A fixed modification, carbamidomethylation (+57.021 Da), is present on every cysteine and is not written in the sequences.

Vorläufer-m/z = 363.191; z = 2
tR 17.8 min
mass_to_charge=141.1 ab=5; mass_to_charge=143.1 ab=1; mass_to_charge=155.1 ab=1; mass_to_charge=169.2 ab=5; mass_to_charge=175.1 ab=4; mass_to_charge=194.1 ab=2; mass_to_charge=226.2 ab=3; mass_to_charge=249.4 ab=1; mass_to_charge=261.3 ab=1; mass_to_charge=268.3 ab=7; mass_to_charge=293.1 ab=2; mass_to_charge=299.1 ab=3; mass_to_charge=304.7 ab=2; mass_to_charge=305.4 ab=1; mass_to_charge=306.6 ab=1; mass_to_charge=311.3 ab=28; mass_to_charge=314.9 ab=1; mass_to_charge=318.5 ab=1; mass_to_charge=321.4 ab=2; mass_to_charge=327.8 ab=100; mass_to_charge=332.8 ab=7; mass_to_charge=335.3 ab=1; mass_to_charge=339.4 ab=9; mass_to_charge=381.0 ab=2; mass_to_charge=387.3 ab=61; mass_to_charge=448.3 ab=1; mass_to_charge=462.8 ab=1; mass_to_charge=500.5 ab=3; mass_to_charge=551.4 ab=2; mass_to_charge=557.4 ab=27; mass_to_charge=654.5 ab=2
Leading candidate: PAAVPDR
Probability correct: 0.60
Next best: LPGAPDR (0.30)
The evidence is split between these peptides.
Marked peaks, assuming the first:
mz,ion
141.1,a2
169.2,b2
175.1,y1
311.3,a4
339.4,b4
387.3,y3
551.4,b6
557.4,y5

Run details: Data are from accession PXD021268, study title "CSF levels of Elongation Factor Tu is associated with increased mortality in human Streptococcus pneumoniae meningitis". Taxonomy: Homo sapiens. Sample details: material: cerebrospinal fluid; clinical group: pneumococcal meningitis; time: hospital admission, before antibiotics. Digest: trypsin. MS instrument: LTQ Orbitrap | fragmentation: CID. The fragment scans are low resolution (about ±0.5 m/z).